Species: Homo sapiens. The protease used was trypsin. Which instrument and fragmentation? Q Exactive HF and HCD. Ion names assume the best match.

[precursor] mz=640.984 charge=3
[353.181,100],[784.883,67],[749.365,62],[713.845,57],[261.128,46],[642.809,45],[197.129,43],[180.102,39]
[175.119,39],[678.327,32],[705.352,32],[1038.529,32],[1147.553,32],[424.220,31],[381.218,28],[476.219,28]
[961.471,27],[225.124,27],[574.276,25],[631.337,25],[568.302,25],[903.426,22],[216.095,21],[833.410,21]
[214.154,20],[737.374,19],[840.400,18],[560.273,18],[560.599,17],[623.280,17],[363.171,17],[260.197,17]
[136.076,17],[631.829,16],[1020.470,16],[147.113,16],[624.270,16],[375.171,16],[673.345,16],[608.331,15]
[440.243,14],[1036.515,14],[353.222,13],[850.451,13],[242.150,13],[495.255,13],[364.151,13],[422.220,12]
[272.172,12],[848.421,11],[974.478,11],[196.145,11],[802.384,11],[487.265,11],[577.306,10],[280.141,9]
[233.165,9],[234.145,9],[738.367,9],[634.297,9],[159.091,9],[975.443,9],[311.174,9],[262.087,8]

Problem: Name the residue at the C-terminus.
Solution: Arginine, i.e. R.

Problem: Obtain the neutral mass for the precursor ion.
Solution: Evaluating 3 × (m/z − 1.00728) gives 1919.930 Da.

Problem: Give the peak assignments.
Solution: {"175.119": "y1 +R", "568.302": "y4 +QQH", "705.352": "y5 +H", "833.410": "y6 +Q", "961.471": "y7 +Q", "1147.553": "y8 +W", "574.276": "y8++", "642.809": "y9++ +H", "678.327": "y10++ +A", "713.845": "y11++ +A", "749.365": "y12++ +A", "784.883": "y13++ +A", "225.124": "b2 +(pyro)-QL", "353.181": "b3 +Q", "424.220": "b4 +A", "495.255": "b5 +A", "634.297": "y9-NH3++", "840.400": "y14-NH3++", "197.129": "a2", "214.154": "int(LQ-CO)", "242.150": "int(LQ)", "280.141": "int(AAH)", "159.091": "imm W"}

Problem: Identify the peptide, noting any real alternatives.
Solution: (pyro)-QLQAAAAHWQQHQQHR (99%)

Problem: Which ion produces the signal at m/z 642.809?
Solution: m/z 642.809 is due to y9++, that is, the last 9 residues (HWQQHQQHR), charge 2+.

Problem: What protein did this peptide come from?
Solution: YLP motif-containing protein 1 (YLPM1, P49750), residues 382 to 397.